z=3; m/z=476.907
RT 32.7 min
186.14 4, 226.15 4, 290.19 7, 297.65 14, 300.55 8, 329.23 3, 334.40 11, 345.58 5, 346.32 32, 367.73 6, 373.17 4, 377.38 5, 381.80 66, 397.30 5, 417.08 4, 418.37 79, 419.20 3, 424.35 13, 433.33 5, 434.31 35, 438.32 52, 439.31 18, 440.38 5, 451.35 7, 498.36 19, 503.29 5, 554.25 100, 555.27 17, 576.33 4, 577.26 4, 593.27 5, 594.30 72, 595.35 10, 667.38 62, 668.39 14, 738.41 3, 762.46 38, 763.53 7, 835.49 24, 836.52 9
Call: (itraq8)-EC(cam)PAIDYTR [0.99]
PTMs: an iTRAQ 8-plex tag on the N-terminus and carbamidomethylation on C2
Elemental formula: C54[13C]7H97N16[15N]O20S
Theoretical neutral mass: 1427.7022 Da
Explained intensity: 88%
Cleavages seen: 6 of 8
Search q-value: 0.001
Ions assigned: [(297.65, "b(2)^2+"), (334.40, "y(5)^2+"), (346.32, "b(3)^2+"), (381.80, "b(4)^2+"), (418.37, "y(7)^2+"), (434.31, "b(1)"), (438.32, "b(5)^2+"), (439.31, "y(3)"), (440.38, "y(3) isotope"), (498.36, "y(8)^2+"), (554.25, "y(4)"), (555.27, "y(4) isotope"), (576.33, "b(2)-H2O"), (594.30, "b(2)"), (595.35, "b(2) isotope"), (667.38, "y(5)"), (668.39, "y(5) isotope"), (738.41, "y(6)"), (762.46, "b(4)"), (763.53, "b(4) isotope"), (835.49, "y(7)"), (836.52, "y(7) isotope")]

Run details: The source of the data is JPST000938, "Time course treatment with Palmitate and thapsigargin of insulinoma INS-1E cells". Source species: Rattus rattus. Sample details: material: INS-1E insulinoma cells; strain: INS-1E. The proteins underwent trypsin digestion. The instrument was LTQ Orbitrap Velos, and the fragmentation method was CID. Fragment masses are of low resolution, good to about 0.5 m/z.